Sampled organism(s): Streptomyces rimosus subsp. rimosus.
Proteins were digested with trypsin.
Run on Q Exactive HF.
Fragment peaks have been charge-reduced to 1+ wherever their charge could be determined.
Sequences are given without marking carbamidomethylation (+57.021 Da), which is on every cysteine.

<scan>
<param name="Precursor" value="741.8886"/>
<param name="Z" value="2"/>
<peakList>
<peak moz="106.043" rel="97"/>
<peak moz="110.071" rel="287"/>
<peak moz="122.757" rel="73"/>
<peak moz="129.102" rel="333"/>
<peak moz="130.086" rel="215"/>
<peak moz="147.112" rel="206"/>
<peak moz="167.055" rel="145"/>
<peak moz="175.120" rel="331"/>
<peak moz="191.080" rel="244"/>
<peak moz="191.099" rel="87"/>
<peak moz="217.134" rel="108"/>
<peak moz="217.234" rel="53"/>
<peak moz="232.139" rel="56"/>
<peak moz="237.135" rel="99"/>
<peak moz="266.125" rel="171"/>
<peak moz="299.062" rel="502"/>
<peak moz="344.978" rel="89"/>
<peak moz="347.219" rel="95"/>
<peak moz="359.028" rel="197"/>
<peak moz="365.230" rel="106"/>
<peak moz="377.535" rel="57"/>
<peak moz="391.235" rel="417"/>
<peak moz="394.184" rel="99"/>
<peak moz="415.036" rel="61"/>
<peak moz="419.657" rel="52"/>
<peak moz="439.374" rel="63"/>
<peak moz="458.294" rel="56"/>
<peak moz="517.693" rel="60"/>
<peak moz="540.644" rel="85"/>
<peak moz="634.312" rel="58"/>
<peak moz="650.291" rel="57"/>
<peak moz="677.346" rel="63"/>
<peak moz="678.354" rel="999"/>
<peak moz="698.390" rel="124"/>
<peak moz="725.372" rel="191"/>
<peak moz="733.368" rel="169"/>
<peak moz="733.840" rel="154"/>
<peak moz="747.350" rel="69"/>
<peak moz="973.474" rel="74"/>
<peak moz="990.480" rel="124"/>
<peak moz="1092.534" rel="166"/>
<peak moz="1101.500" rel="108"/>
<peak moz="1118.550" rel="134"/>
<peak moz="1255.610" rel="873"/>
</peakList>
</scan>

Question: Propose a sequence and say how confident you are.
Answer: KVHQQEVNEPFK
Chance of being right: 0.99

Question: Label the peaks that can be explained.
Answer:
* 147.112 = y1
* 391.235 = y3
* 634.312 = y5
* 990.480 = y8
* 1118.550 = y9
* 1255.610 = y10
* 365.230 = b3
* 1092.534 = b9
* 129.102 = y1-H2O
* 130.086 = y1-NH3
* 973.474 = y8-NH3
* 1101.500 = y9-NH3
* 347.219 = b3-H2O
* 733.368 = parent-NH3^2+
* 394.184 = internal-HQQ
* 110.071 = imm H